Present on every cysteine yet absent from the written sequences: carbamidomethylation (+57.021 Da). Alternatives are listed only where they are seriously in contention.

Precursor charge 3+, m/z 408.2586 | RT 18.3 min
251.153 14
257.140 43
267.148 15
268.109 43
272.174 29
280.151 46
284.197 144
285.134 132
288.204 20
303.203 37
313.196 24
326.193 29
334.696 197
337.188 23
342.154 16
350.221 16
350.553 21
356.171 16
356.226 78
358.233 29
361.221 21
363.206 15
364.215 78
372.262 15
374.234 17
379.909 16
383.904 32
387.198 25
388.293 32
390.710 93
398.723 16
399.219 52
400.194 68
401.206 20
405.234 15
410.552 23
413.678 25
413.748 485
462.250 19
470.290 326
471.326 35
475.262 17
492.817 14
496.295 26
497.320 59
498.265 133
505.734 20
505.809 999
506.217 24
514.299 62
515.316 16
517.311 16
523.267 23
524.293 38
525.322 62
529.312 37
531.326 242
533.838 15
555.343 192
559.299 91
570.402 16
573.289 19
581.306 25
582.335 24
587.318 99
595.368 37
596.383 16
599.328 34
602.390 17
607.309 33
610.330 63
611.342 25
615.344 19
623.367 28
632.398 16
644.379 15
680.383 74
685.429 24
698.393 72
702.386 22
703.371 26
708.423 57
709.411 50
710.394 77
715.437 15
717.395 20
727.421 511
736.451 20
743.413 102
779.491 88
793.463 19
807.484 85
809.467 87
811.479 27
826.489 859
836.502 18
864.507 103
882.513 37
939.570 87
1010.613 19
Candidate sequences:
  LVAIVGRPNVGK (prob. 99%)
Precursor mass error: -1.4 ppm
Share of listed intensity explained: 54%
Protein match: GTPase Der (der, Q1D5X5)
Residues: 4-15
Species: Myxococcus xanthus
Precursor neutral mass: 1221.754 Da
Residues the ladder does not order: G6-R7, P8-N9, V10-K12
Assigned peaks: 284.197 (b3) | 303.203 (y3) | 313.196 (int(VGR)) | 364.215 (y7²⁺) | 405.234 (y8-NH3²⁺) | 413.748 (y8²⁺) | 470.290 (y9²⁺) | 505.809 (y10²⁺) | 514.299 (y5) | 555.343 (y11²⁺) | 710.394 (y7-NH3) | 727.421 (y7) | 809.467 (y8-NH3) | 826.489 (y8) | 939.570 (y9) | 1010.613 (y10)

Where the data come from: Taxonomy: Myxococcus xanthus DK 1622. Experimental condition: strain: DK1622 background; material: cells. The digestion used trypsin. Instrument: Orbitrap Exploris 480 (fragmentation by HCD).